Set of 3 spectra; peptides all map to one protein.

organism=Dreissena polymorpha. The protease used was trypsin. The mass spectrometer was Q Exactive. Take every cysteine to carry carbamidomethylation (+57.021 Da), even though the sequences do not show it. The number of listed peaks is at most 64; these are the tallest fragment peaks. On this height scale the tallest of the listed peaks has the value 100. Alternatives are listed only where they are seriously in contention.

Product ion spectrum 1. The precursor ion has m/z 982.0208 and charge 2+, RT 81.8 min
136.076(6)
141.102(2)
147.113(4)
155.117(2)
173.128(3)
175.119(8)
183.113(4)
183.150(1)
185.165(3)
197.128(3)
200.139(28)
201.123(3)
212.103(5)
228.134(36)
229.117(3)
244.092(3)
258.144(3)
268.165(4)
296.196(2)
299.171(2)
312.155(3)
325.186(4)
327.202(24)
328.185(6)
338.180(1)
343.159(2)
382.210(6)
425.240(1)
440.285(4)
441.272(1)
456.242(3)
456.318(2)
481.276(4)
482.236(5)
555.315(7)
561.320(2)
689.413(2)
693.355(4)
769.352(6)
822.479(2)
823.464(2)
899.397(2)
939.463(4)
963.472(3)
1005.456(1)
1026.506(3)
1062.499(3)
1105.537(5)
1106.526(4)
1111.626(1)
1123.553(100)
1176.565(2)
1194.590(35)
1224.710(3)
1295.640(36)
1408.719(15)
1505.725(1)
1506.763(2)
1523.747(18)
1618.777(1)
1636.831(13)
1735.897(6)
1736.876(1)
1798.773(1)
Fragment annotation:
175.119,y1 +R
338.180,y2 +Y
482.236,y4 +GS
769.352,y6 +TW
939.463,y8 +GI
1026.506,y9 +S
1123.553,y10 +P
1194.590,y11 +A
1295.640,y12 +T
1408.719,y13 +L
1523.747,y14 +D
1636.831,y15 +L
1735.897,y16 +V
228.134,b2 +NI
327.202,b3 +V
440.285,b4 +L
555.315,b5 +D
1105.537,y10-H2O
1106.526,y10-NH3
1176.565,y11-H2O
1505.725,y14-H2O
822.479,b8-H2O
823.464,b8-NH3
200.139,a2
201.123,int(LD-CO)
229.117,int(LD)
258.144,int(SGI)
328.185,int(VLD)
441.272,int(IVLD)
456.242,int(PSGIT)
136.076,imm. Y
Rank 1: NIVLDLTAPSGITWGSYR, 0.99

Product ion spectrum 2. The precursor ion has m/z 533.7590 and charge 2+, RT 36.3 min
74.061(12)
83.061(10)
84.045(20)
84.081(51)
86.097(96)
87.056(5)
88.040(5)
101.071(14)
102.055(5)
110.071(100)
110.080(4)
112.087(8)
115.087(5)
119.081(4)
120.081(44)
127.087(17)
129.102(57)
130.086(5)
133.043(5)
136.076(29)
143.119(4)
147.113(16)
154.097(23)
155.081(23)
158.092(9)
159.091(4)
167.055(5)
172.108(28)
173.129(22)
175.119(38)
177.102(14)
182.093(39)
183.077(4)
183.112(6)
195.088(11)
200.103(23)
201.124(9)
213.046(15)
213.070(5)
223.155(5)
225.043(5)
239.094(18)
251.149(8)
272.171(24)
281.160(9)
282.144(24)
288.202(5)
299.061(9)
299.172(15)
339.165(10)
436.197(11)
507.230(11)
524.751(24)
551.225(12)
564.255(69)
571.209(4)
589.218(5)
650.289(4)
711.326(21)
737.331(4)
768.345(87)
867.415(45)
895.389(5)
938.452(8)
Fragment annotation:
175.119,y1 +R
507.230,y5
564.255,y6 +G
711.326,y7 +F
768.345,y8 +G
867.415,y9 +V
938.452,y10 +A
200.103,b2 +QA
299.172,b3 +V
158.092,y1-NH3
182.093,b2-H2O
183.077,b2-NH3
281.160,b3-H2O
282.144,b3-NH3
339.165,b4-NH3
101.071,a1
172.108,a2
524.751,precursor-H2O^2+
84.045,imm. Q-NH3
112.087,imm. R-NH3
120.081,imm. F
Rank 1: QAVGFGGGMSR, 0.99
Another precursor seems to contribute: HGFCSLGTSVDCTR [z=3] - b2 195.088, y3 436.197, y4 551.225, b5 589.218, y5 650.289, y8 895.389

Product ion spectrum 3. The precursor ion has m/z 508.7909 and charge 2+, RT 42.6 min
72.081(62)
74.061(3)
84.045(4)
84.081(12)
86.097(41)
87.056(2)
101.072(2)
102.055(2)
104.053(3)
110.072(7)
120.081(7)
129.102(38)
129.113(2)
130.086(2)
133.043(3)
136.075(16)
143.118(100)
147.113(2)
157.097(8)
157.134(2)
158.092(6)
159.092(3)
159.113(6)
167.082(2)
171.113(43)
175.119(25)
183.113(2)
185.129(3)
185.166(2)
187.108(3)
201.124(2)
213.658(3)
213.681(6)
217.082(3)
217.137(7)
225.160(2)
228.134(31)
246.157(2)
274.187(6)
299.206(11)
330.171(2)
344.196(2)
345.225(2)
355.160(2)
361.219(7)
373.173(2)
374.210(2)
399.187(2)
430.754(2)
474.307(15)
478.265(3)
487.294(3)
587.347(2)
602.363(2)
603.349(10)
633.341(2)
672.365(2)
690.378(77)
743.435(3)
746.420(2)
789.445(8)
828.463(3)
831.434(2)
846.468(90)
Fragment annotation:
175.119,y1 +R
274.187,y2 +V
361.219,y3 +S
474.307,y4 +I
603.349,y5 +E
690.378,y6 +S
789.445,y7 +V
846.468,y8 +G
171.113,b2 +AV
228.134,b3 +G
158.092,y1-NH3
344.196,y3-NH3
672.365,y6-H2O
828.463,y8-H2O
143.118,a2
129.102,int(VG-CO)
157.097,int(VG)
159.113,int(VS-CO)
183.113,int(IS-H2O)
187.108,int(VS)
201.124,int(IS)
217.082,int(SE)
373.173,int(GVSE)
72.081,imm. V
84.045,imm. E-H2O
86.097,imm. L/I
102.055,imm. E
129.113,imm. R
Rank 1: AVGVSEISVR, 0.99

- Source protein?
  Uncharacterized protein (DPMN_108715, A0A9D4K9F4).

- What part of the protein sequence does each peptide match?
  NIVLDLTAPSGITWGSYR (123-140), QAVGFGGGMSR (718-728), AVGVSEISVR (895-904).

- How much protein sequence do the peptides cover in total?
  Coverage: 39 of 1146 residues, 3%.